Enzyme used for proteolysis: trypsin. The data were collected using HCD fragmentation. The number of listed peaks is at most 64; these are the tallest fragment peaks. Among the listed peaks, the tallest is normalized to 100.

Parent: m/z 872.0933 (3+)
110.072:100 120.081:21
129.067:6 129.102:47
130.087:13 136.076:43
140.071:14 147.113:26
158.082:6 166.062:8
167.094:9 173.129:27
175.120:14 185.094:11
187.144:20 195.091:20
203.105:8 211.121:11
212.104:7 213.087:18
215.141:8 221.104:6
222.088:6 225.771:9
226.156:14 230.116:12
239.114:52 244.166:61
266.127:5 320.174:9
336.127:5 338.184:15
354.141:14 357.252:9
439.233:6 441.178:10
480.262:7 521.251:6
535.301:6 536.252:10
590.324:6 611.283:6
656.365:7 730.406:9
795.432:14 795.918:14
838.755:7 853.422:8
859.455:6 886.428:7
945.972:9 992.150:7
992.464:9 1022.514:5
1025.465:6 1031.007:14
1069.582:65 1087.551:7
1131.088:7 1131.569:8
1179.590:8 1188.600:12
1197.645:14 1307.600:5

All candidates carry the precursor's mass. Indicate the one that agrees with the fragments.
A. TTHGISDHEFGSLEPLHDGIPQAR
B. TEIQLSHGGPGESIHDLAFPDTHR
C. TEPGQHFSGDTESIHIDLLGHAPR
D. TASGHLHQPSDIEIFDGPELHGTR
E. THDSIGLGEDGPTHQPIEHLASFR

E = THDSIGLGEDGPTHQPIEHLASFR. Ion types: b and y; matched: 2 for A, 2 for B, 2 for C, 2 for D and 17 for E.

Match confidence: 0.99
Interpreted peaks: 110.07 is immonium H | 120.08 is immonium F | 175.12 is y1 | 211.12 is a2 | 221.10 is b2-H2O | 239.11 is b2 | 266.13 is int. HQ | 336.13 is b3-H2O | 354.14 is b3 | 441.18 is b4 | 480.26 is y4 | 535.30 is y9 2+ | 536.25 is b5-H2O | 590.32 is y10-H2O 2+ | 611.28 is b6 | 730.41 is y6 | 795.43 is y14 2+ | 859.46 is y7 | 945.97 is y17 2+ | 1022.51 is y19-NH3 2+ | 1025.47 is b10 | 1031.01 is y19 2+ | 1069.58 is y9 | 1087.55 is y20 2+ | 1131.09 is y21 2+ | 1179.59 is y22-H2O 2+ | 1188.60 is y22 2+ | 1197.65 is y10